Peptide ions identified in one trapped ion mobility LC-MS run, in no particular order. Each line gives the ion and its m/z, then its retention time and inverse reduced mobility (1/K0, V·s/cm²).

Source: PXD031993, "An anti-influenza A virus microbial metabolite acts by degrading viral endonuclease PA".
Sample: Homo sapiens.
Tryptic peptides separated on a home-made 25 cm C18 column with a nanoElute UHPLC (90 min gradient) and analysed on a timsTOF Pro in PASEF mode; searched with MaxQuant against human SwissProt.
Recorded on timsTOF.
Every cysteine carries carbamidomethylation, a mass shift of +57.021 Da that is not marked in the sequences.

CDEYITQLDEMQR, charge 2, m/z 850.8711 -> 1/K0 1.087, RT 45.9 min
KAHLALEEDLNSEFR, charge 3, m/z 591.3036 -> 1/K0 0.864, RT 39.2 min
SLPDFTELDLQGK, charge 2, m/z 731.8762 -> 1/K0 0.999, RT 63.8 min
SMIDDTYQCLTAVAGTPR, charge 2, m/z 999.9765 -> 1/K0 1.170, RT 64.8 min
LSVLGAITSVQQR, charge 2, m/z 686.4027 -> 1/K0 0.999, RT 59.6 min
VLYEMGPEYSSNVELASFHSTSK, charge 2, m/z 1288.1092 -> 1/K0 1.349, RT 54.4 min
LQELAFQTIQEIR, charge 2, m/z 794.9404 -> 1/K0 1.063, RT 63.1 min
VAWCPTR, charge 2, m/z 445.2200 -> 1/K0 0.790, RT 20.9 min
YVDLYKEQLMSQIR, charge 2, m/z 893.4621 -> 1/K0 1.141, RT 49.3 min
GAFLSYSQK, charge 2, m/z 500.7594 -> 1/K0 0.852, RT 27.8 min
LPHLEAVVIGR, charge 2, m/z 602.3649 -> 1/K0 0.901, RT 46.0 min
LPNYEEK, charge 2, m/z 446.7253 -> 1/K0 0.808, RT 13.0 min
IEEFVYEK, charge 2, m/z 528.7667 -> 1/K0 0.879, RT 31.1 min
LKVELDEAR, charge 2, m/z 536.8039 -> 1/K0 0.894, RT 22.0 min
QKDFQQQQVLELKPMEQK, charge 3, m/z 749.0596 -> 1/K0 0.995, RT 34.2 min
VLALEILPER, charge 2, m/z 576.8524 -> 1/K0 0.895, RT 64.1 min
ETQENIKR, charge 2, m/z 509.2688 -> 1/K0 0.831, RT 6.6 min
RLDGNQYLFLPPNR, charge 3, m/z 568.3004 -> 1/K0 0.883, RT 48.9 min
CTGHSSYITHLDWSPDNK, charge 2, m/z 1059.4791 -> 1/K0 1.183, RT 34.0 min
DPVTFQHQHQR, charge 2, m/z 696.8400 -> 1/K0 0.994, RT 7.7 min
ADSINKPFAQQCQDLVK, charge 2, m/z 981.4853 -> 1/K0 1.154, RT 31.8 min
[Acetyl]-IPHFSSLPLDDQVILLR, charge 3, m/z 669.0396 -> 1/K0 0.892, RT 76.4 min
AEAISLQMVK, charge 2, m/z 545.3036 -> 1/K0 0.888, RT 42.0 min
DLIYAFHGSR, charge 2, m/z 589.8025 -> 1/K0 0.945, RT 37.7 min
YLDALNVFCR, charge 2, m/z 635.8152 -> 1/K0 0.932, RT 65.4 min